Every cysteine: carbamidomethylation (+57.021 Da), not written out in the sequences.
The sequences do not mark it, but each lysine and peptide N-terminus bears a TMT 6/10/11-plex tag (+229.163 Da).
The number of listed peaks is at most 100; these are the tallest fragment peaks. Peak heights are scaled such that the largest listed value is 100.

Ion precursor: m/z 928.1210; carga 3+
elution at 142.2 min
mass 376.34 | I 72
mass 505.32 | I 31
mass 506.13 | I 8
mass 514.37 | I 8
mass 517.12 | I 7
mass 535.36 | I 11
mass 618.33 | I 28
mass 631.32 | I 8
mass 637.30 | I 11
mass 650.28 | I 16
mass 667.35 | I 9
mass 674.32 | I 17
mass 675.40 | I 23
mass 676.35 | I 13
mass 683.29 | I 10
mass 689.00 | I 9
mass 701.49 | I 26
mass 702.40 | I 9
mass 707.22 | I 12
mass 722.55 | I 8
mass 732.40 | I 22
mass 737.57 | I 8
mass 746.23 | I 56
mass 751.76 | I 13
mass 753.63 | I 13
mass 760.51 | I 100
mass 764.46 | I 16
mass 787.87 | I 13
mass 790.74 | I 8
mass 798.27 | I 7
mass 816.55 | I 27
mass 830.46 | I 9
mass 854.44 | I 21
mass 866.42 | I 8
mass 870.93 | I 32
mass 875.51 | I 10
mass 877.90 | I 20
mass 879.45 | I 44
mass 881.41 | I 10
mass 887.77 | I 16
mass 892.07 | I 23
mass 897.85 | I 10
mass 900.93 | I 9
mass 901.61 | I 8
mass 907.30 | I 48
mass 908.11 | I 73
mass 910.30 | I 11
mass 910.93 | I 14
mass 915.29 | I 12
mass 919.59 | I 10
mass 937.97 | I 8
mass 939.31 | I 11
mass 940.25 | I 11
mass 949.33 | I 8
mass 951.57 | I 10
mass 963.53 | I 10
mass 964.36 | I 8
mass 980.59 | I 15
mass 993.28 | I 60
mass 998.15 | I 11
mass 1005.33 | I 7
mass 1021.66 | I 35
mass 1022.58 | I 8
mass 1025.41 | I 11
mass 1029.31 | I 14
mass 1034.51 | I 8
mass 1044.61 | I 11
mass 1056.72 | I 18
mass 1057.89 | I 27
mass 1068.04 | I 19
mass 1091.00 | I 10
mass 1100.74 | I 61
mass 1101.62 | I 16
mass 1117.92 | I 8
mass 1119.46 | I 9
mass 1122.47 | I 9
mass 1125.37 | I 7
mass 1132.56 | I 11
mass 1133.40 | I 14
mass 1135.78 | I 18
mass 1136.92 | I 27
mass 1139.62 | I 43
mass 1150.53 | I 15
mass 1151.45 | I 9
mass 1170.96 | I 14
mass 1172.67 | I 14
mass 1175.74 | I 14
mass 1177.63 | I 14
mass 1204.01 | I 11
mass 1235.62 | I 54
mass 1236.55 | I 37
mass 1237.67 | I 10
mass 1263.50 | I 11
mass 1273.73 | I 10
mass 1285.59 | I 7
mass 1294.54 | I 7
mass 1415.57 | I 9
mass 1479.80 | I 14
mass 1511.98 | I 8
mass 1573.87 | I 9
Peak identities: y1 +K = 376.34 | y2 +E = 505.32 | y3 +L = 618.33 | y4 +G = 675.40 | y5 +G = 732.40 | y7 +EC = 1021.66 | y8 +E = 1150.53 | y9 +I = 1263.50 | y10^2+ +L = 689.00 | y11^2+ +N = 746.23 | b8 = 1122.47 | b9 +I = 1235.62 | b12^2+ +GNL = 760.51 | b19^2+ = 1139.62 | y8-H2O = 1132.56 | b4-H2O = 674.32 | y14^2+ or b14^2+ = 881.41 | b20^2+ or y20^2+ = 1204.01 | y2 iso1 = 506.13 | y4 iso1 = 676.35 | y7 iso1 = 1022.58 | y8 iso1 = 1151.45 | b9 iso1 = 1236.55
Candidate sequences: {"M[Oxidation]AEDEAETIGNLIEECGGLEK": "secure, 99%"}
Modified residues: oxidation on M1
Formula: C110[13C]8H194N26[15N]2O44S2
Calculated mass: 2781.3454 Da
Share of listed intensity explained: 35%
Cleavages seen: 12 of 20
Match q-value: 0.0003
Species: Homo sapiens
Measured neutral mass: 2781.341 Da

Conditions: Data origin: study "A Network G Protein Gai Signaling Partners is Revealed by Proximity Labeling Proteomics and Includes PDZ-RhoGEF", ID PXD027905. Taxon: Homo sapiens. Proteolysis: trypsin. Instrument used: Orbitrap Fusion. Fragmentation used: CID. Fragment masses are of low resolution, good to about 0.5 m/z.